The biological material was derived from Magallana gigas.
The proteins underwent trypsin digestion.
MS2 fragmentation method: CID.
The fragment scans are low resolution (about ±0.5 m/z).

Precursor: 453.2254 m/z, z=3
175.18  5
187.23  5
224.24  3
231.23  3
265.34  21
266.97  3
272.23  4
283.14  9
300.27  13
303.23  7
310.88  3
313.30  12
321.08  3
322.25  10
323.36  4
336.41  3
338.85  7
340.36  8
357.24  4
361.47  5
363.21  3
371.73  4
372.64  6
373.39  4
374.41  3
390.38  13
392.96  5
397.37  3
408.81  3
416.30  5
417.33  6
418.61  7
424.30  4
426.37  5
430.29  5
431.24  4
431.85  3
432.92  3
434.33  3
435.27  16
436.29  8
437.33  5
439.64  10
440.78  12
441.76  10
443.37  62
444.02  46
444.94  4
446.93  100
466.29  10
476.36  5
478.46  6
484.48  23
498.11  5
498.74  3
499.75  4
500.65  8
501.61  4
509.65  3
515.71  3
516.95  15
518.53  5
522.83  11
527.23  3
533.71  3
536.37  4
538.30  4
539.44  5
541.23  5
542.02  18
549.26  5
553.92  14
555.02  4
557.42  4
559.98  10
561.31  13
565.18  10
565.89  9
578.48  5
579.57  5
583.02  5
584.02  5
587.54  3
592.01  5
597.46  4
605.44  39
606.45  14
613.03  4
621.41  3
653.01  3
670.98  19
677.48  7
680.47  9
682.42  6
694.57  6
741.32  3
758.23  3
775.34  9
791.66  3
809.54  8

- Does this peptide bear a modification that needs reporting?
  No, none.

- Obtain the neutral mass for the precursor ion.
  By the relation M = (m/z − 1.00728) × 3, M is 1356.654 Da.

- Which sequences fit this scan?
  YQVSQADMIFR, probability 0.99

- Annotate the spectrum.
  y1+ 175.18, y2+ 322.25, y3+ 435.27, y7++ 440.78, y8++ 484.48, b6+ 677.48

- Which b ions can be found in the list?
  b6.

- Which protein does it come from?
  ADAM10 endopeptidase (CGI_10022029, K1QXL4), residues 3 to 13.

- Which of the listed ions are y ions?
  y1, y2, y3, y7 and y8.